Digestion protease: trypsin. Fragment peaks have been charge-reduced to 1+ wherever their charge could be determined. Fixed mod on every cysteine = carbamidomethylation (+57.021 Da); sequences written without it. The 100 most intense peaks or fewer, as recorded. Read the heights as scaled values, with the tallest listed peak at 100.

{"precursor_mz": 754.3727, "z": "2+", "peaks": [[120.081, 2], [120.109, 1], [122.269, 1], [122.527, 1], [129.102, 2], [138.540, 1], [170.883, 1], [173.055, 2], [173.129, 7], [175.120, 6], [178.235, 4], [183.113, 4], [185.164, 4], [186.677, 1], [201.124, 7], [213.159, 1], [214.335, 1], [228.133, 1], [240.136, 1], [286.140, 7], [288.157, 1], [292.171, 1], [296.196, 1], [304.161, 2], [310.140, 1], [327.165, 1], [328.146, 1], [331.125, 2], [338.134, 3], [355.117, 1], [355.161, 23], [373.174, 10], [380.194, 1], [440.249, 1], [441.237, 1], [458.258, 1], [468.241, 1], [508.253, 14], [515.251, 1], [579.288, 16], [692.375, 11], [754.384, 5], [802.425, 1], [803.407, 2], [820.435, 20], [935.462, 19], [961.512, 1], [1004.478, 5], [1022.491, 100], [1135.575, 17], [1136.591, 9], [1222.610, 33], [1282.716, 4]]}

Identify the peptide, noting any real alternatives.
GDISISDQLAGFER
Probability correct: 99%

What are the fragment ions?
- 175.120: y1
- 304.161: y2
- 508.253: y4
- 579.288: y5
- 692.375: y6
- 820.435: y7
- 935.462: y8
- 468.241: y8^2
- 1022.491: y9
- 1135.575: y10
- 1222.610: y11
- 173.055: b2
- 286.140: b3
- 373.174: b4
- 802.425: y7-H2O
- 803.407: y7-NH3
- 1004.478: y9-H2O
- 355.161: b4-H2O
- 173.129: internal IS-CO
- 183.113: internal IS-H2O
- 201.124: internal IS
- 288.157: internal SIS
- 331.125: internal SDQ
- 120.081: Imm-F

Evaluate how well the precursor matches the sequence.
The mass error is -0.4 ppm, as the calculated m/z is 754.3730.

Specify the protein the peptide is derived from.
mRNA export factor GLE1 (LOC113505021, A0A7E5WRT8, Trichoplusia ni), residues 24 to 37.

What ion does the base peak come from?
It is y9 at m/z 1022.491: the last 9 residues (SDQLAGFER), charge 1+.